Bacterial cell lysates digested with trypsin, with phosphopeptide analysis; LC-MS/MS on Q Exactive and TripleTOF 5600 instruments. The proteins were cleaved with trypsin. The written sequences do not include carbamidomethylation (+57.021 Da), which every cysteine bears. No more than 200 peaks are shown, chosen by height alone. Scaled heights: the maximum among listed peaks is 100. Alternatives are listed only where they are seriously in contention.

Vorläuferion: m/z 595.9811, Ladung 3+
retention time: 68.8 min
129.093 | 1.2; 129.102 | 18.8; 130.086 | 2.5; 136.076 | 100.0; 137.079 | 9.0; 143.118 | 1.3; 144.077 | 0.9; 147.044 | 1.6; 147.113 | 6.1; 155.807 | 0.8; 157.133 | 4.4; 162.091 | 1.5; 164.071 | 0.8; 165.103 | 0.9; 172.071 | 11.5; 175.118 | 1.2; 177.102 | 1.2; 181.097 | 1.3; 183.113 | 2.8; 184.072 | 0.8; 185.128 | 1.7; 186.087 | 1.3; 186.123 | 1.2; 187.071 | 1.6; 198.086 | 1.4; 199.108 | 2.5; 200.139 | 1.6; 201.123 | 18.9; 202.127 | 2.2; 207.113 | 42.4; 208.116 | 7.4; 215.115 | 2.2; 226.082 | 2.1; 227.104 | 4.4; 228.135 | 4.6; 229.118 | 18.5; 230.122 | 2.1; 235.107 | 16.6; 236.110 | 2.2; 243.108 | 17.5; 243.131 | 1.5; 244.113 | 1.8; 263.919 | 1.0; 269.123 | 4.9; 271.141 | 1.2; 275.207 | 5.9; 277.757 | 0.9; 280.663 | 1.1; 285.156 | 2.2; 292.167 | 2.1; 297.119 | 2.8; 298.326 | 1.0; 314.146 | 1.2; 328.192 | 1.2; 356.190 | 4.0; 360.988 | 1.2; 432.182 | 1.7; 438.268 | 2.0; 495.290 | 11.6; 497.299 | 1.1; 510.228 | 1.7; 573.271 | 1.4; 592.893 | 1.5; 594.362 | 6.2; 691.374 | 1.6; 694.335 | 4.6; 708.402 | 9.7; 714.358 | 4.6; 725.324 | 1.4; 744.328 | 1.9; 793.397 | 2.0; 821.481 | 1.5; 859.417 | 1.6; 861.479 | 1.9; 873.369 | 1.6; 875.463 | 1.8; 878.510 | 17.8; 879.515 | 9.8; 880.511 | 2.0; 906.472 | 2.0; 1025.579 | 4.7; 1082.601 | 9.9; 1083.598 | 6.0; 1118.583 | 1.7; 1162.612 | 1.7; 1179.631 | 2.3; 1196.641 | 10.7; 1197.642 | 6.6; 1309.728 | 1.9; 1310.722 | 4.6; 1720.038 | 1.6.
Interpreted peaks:
y1: 147.113
y2: 275.207
y3: 438.268
y4: 495.290
y5: 594.362
y6: 708.402
y7: 821.481
y8: 878.510
y9: 1025.579
y10: 1082.601
y11: 1196.641
y12: 1309.728
b2: 235.107
y1-H2O: 129.102
y1-NH3: 130.086
y6-NH3: 691.374
y8-NH3: 861.479
y11-NH3: 1179.631
b6-NH3: 573.271
b8-NH3: 744.328
a2: 207.113
internal NG-CO: 144.077
internal AL-CO: 157.133
internal NG: 172.071
internal AL: 185.128
internal AN: 186.087
internal LN-CO: 200.139
internal LN: 228.135
internal ANG: 243.108
internal NVG: 271.141
internal LNG: 285.156
internal YK: 292.167
internal ANGA: 314.146
internal NGAL: 356.190
imm Y: 136.076
imm Y isotope: 137.079
a2 isotope: 208.116
b2 isotope: 236.110
internal ANG isotope: 244.113
y8 isotope: 879.515
y8 2nd isotope: 880.511
y10 isotope: 1083.598
y11 isotope: 1197.642
Candidates, best first:
  YANGALNGFGLNVGYKK | 99%
Modifications: none
Elemental formula: C82H124N22O23
Monoisotopic mass: 1784.9210 Da
Explained intensity: 75%
Bond coverage: 13 of 16
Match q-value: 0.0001
Neutral mass: 1784.921 Da
Residues whose order the peaks leave open: Y1-A2, N3-A5